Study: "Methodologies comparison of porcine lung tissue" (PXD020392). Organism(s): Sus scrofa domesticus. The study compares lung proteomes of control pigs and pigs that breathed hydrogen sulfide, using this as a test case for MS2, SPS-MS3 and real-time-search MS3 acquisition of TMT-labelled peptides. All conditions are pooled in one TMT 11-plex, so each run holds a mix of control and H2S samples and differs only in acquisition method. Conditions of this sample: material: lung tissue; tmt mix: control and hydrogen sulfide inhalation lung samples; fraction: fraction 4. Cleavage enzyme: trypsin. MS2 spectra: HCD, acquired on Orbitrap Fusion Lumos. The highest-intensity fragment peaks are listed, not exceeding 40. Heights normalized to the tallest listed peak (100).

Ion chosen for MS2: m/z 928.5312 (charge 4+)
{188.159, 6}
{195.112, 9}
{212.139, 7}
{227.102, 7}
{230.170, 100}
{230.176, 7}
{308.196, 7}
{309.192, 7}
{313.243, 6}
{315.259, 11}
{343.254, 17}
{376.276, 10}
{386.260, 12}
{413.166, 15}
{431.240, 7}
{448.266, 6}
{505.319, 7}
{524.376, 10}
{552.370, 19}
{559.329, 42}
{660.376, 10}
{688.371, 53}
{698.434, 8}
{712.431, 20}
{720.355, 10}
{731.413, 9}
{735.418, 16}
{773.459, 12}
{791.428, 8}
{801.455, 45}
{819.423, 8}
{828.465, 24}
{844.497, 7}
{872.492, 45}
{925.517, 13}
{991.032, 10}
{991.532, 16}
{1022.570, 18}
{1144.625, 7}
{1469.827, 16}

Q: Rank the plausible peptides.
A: (+229.16)-LTDELAPPK(+229.16)PPLPEGEVPPPRPPPPEEK(+229.16), probability 99%

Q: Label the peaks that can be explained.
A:
- intact tag, 230.17
- b4, 688.37
- b6, 872.49
- b5, 801.46
- b3, 559.33
- y5, 828.47
- b9²⁺, 712.43
- internal PPK(+229.16), 552.37
- y7, 1022.57
- b1, 343.25
- y11²⁺, 735.42
- y11, 1469.83
- y16²⁺ 13C, 991.53
- internal PEGE, 413.17
- y6, 925.52
- a5, 773.46
- a1, 315.26
- y1, 376.28
- y16²⁺, 991.03
- a4, 660.38
- internal PP, 195.11
- y4, 731.41
- y2, 505.32
- y19²⁺, 1144.63
- internal PE, 227.10
- internal PPL, 308.20
- a6, 844.50
- internal PPPR, 448.27

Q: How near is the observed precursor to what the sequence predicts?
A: Computed m/z 928.5299, giving +1.4 ppm error.

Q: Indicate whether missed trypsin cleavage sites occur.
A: None.

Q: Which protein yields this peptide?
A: Vinculin (VCL, P26234), residues 855 to 882 (shared; other genes: 4).

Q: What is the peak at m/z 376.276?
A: The signal at m/z 376.276 corresponds to y1, namely the last residue (K), charge 1+.